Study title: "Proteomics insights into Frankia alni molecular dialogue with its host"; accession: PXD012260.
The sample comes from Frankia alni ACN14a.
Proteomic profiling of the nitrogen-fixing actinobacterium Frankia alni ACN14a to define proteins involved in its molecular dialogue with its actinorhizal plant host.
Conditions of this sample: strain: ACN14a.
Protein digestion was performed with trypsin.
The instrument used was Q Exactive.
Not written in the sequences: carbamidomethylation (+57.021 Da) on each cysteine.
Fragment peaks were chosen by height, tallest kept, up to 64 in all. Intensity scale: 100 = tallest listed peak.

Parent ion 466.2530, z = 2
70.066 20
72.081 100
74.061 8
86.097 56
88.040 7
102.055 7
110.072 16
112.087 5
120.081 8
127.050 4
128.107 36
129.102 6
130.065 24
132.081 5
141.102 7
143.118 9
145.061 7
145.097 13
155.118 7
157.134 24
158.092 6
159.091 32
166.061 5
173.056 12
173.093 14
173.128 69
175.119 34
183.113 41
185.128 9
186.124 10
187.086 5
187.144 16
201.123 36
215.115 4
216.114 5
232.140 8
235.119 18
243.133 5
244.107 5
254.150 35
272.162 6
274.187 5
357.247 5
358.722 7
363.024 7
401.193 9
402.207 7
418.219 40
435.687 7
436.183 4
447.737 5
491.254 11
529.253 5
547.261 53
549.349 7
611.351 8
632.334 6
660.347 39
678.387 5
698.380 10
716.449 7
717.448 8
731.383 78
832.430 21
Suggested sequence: VTAIEWGR
Confidence in the match: 0.99
Other possibilities: none close
Mods: none
Calculated monoisotopic mass: 930.4923 Da
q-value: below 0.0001
From protein: Short-chain dehydrogenase, SDR family (FRAAL0321, Q0RTV1)
Neutral mass: 930.491 Da
Peak assignments:
immonium V 72.081
y6 731.383
a2 173.128
immonium L/I 86.097
y4 547.261
b2-H2O 183.113
y3 418.219
y5 660.347
b2 201.123
b3-H2O 254.150
y1 175.119
immonium W 159.091
internal-AI-CO 157.134
y7 832.430
internal-TA 173.093
internal-TA-CO 145.097
internal-AI 185.128
y3-NH3 401.193
immonium T 74.061
y2 232.140
immonium E 102.055
y1-NH3 158.092
b3 272.162
internal-WG 244.107
internal-WG-CO 216.114
y4-H2O 529.253
internal-IE 243.133
immonium R-NH3 112.087
y2-NH3 215.115